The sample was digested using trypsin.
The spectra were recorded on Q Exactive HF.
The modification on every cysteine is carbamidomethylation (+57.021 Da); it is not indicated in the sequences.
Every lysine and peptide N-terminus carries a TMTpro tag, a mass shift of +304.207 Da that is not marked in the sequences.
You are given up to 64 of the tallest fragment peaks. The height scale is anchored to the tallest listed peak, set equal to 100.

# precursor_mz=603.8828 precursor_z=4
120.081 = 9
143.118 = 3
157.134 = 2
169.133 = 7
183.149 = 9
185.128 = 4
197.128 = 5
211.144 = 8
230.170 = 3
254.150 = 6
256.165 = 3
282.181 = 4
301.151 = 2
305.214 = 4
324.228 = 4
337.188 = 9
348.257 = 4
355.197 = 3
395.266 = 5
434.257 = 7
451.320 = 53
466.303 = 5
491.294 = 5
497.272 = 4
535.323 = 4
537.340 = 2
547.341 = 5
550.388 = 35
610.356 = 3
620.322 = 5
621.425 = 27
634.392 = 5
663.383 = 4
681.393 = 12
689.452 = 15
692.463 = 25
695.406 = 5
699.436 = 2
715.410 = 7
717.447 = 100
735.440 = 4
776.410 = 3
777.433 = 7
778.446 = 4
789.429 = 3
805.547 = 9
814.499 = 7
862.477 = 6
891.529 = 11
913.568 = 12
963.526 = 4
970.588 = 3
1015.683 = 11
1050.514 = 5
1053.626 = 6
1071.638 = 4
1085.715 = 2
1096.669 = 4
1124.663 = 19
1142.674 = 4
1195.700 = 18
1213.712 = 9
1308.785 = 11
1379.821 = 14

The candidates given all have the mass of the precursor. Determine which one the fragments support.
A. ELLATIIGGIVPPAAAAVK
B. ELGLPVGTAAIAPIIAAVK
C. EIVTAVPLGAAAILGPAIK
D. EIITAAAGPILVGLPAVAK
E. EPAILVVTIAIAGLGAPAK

B
Count the b and y ions that match: 7 for A, 15 for B, 5 for C, 6 for D and 2 for E.

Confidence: very strong, 99%
Peak annotations: {"451.32": "y1", "550.39": "y2", "621.43": "y3", "692.46": "y4", "805.55": "y5", "1015.68": "y7", "434.26": "b1", "547.34": "b2", "717.45": "b4", "814.50": "b5", "913.57": "b6", "970.59": "b7", "1071.64": "b8", "1142.67": "b9", "1213.71": "b10", "699.44": "b4-18", "1053.63": "b8-18", "1124.66": "b9-18", "1195.70": "b10-18", "1308.79": "b11-18", "1379.82": "b12-18", "689.45": "a4", "157.13": "int. AI-28", "169.13": "int. PV-28", "183.15": "int. LP-28", "185.13": "int. AI", "197.13": "int. PV", "211.14": "int. LP", "254.15": "int. PVG", "256.17": "int. AAI", "282.18": "int. IAP", "301.15": "int. GTAA", "324.23": "int. PII", "355.20": "int. PVGT", "395.27": "int. IAPI", "466.30": "int. PIIAA", "497.27": "int. PVGTAA", "305.21": "cleaved tag"}